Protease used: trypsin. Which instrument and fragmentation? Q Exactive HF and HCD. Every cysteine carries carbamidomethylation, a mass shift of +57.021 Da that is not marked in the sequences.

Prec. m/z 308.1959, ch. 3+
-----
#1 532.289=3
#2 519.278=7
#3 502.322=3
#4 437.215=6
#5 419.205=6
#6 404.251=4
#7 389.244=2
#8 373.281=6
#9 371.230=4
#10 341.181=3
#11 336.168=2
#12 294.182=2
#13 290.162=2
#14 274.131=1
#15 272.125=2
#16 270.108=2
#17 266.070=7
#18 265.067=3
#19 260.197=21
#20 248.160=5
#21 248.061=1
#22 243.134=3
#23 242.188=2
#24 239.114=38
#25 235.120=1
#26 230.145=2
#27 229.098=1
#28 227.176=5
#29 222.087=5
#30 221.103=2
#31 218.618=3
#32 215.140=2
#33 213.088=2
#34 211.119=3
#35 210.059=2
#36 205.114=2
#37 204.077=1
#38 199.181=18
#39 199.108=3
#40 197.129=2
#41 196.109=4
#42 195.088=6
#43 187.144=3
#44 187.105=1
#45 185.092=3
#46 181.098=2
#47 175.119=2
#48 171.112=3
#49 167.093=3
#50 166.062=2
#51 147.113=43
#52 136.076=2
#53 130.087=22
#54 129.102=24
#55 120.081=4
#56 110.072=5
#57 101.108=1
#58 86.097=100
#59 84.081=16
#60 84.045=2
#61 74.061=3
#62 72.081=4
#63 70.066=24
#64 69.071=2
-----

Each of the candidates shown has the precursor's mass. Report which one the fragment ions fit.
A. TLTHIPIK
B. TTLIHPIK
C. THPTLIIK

The answer is THPTLIIK, option C. Matched b and y ion counts: 4 for A, 3 for B and 8 for C.

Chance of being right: 0.98
Peaks accounted for: 86.097: imm L/I | 147.113: y1 | 239.114: b2 | 129.102: y1-18 | 70.066: imm P | 130.087: y1-17 | 260.197: y2 | 199.181: int(LI-28) | 84.081: imm K-17 | 437.215: b4 | 419.205: b4-18 | 373.281: y3 | 110.072: imm H | 227.176: int(LI) | 74.061: y1^2 | 187.144: y3^2 | 171.112: int(PT-28) | 211.119: a2 | 532.289: b5-18 | 199.108: int(PT) | 221.103: b2-18 | 242.188: y2-18 | 181.098: int(PT-18) | 215.140: int(TL) | 336.168: b3 | 197.129: int(TL-18) | 101.108: imm K | 235.120: int(HP)